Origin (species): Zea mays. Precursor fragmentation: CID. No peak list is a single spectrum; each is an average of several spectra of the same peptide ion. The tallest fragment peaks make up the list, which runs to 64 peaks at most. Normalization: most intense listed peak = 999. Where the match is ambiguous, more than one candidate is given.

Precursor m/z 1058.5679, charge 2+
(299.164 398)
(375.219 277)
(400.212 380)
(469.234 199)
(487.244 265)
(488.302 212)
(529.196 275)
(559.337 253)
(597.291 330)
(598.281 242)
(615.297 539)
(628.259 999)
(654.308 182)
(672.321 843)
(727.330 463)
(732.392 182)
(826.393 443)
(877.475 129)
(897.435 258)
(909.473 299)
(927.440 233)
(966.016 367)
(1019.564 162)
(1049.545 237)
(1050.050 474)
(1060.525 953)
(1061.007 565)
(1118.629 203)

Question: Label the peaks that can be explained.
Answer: y3 375.219, y4 488.302, y5 559.337, y9 1019.564, y10 1118.629, y18^2+ 909.473, y19^2+ 966.016, b3 299.164, b4 400.212, b5 487.244, b6 615.297, b7 672.321, b9 826.393, b10 927.440, b5-H2O 469.234, b6-H2O 597.291, b7-H2O 654.308, precursor-H2O^2+ 1049.545, precursor-H2O^2+ iso1 1050.050

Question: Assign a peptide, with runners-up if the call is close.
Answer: NAITSQGPGTAVEFALALVEK, 0.99